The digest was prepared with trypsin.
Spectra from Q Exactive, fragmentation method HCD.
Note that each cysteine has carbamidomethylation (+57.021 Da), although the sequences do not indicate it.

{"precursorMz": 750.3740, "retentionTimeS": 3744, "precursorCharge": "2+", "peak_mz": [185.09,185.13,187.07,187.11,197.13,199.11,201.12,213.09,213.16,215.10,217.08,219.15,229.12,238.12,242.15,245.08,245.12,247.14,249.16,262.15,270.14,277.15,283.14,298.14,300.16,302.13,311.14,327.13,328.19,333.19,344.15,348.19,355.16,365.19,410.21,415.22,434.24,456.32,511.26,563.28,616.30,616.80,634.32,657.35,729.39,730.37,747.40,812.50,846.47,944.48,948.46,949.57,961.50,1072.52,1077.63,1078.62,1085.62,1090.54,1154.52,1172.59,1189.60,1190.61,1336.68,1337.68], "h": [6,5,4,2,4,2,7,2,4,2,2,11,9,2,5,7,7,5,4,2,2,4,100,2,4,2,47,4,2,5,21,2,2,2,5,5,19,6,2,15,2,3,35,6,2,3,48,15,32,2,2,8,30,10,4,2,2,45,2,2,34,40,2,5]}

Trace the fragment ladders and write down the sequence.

Precursor m/z 750.3740 at 2+ works out to 1498.733 Da neutral mass.

Starting from water plus a proton (19.018), the y series reads from the C-terminus:
y2 262.15: +243.13 = a gap (could be D + K, or R + S, in either order)
y3 333.19: +71.04 = A
y4 434.24: +101.05 = T
y5 563.28: +129.04 = E
y6 634.32: +71.04 = A
y7 747.40: +113.08 = L/I
y8 846.47: +99.07 = V
y9 961.50: +115.03 = D
y10 1090.54: +129.04 = E
y11 1189.60: +99.06 = V
y12 1336.68: +147.08 = F
Intact peptide (MH+) less the final y ion: 163.06 = Y

b ions read from the N-terminal end; the starting point is a proton (1.007):
b2 311.14: +310.13 = a gap (could be F + Y, in either order)
b3 410.21: +99.07 = V

These singly charged ions give only part of the sequence: YFVEDVLAETA[gap 243.13]. Mass does not tell L from I, so L stands for either.

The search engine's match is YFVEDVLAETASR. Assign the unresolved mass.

SR weighs 243.133, for the gap of 243.13.
The whole peptide comes to 1498.730 Da, against 1498.733 measured.

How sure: 0.99
Peak labels: int LA 185.13 | int DV-28 187.11 | int VE-28 201.12 | int VL 213.16 | int DV 215.10 | int ED-28 217.08 | int FV-28 219.15 | int VE 229.12 | int ED 245.08 | y2-17 245.12 | int FV 247.14 | y2 262.15 | a2 283.14 | int AET 302.13 | b2 311.14 | int DVL 328.19 | y3 333.19 | int VED 344.15 | b3 410.21 | y8-17^2+ 415.22 | y4 434.24 | y5 563.28 | y6-18 616.30 | y6 634.32 | y7-18 729.39 | y7-17 730.37 | y7 747.40 | y8 846.47 | y9-17 944.48 | y9 961.50 | y10 1090.54 | y11 1189.60 | y11 M+1 1190.61 | y12 1336.68